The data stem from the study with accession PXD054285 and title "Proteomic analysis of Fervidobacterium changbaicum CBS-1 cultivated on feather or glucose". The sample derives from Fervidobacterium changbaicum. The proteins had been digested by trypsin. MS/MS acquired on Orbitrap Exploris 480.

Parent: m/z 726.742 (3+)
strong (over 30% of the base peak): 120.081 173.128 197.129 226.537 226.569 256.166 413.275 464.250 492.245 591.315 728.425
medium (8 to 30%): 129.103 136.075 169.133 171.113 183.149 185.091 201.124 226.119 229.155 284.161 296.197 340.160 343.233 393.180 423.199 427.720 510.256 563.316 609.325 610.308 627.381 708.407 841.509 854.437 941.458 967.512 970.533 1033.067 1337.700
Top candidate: LPADTRAELLQELTAVNPVK, probability 90%
Modified residues: none
Formula: C96H164N26O31
Theoretical neutral mass: 2177.2056 Da
Share of listed intensity explained: 22%
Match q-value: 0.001
Protein's organism: Fervidobacterium changbaicum
Residues the ladder does not order: P2-E8, L10-E12, A15-N17, P18-K20
Peak annotations: {"y3": 343.233, "y6": 627.381, "y7": 728.425, "y8": 841.509, "y19^2": 1033.067, "b8": 854.437, "b8^2": 427.720, "b9": 967.512, "b12": 1337.700, "y1-H2O": 129.103, "y2-NH3": 229.155, "a2": 183.149}